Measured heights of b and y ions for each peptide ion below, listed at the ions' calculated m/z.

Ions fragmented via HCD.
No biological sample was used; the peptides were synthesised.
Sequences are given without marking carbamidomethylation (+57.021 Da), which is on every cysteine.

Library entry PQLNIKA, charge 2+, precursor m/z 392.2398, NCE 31
218.1499 46 y2
226.1186 100 b2
331.2340 9 y3
339.2027 39 b3
445.2769 6 y4
453.2456 89 b4
558.3610 17 y5
566.3297 16 b5
686.4196 15 y6

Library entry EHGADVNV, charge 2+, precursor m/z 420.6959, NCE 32
118.0863 50 y1
232.1292 11 y2
255.6008 4 b5 2+
267.1088 47 b2
324.1302 13 b3
395.1674 11 b4
510.1943 100 b5
574.2831 4 y6
609.2627 50 b6
723.3057 10 b7

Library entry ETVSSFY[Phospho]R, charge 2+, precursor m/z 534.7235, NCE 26
175.1190 2 y1
231.0975 12 b2
326.6282 2 y4 2+
330.1660 2 b3
370.1442 6 y5 2+
417.1980 2 b4
418.1486 10 y2
419.6784 6 y6 2+
470.2022 1 y7 2+
565.2170 27 y3
652.2491 50 y4
739.2811 100 y5
838.3495 28 y6
939.3972 2 y7

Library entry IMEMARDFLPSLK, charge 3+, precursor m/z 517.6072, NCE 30
147.1128 8 y1
245.1318 5 b2
260.1969 5 y2
347.2289 1 y3
374.1744 1 b3
444.2816 18 y4
523.8033 3 y9 2+
557.3657 1 y5
589.3235 15 y10 2+
653.8448 96 y11 2+
704.4341 2 y6
719.3651 100 y12 2+
994.4485 12 b8
1291.6173 3 b11

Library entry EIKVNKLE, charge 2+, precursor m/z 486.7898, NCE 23
148.0604 33 y1
243.1339 20 b2
261.1445 39 y2
356.7213 4 b6 2+
365.7265 80 y6 2+
371.2289 7 b3
389.2395 8 y3
413.2633 41 b7 2+
422.2686 100 y7 2+
470.2973 18 b4
503.2824 33 y4
584.3402 5 b5
602.3508 56 y5
712.4352 29 b6
730.4457 70 y6
825.5193 16 b7

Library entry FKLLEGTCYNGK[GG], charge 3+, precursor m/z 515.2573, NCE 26
131.0815 4 y1 2+
216.6137 7 y3 2+
261.1557 54 y1
276.1707 33 b2
298.1454 8 y4 2+
316.1943 7 b5 2+
318.1772 100 y2
344.7050 4 b6 2+
378.1607 21 y5 2+
389.2547 18 b3
395.2289 13 b7 2+
428.6845 11 y6 2+
432.2201 51 y3
457.1953 7 y7 2+
475.2442 12 b8 2+
502.3388 30 b4
521.7166 4 y8 2+
578.2586 37 y9 2+
595.2834 55 y4
613.7974 7 b10 2+
631.3813 34 b5
642.3081 8 b11 2+
688.4028 19 b6
698.8481 17 y11 2+
755.3141 38 y5
789.4505 31 b7
856.3618 7 y6
913.3832 11 y7
949.4811 32 b8
1042.4258 5 y8
1112.5444 9 b9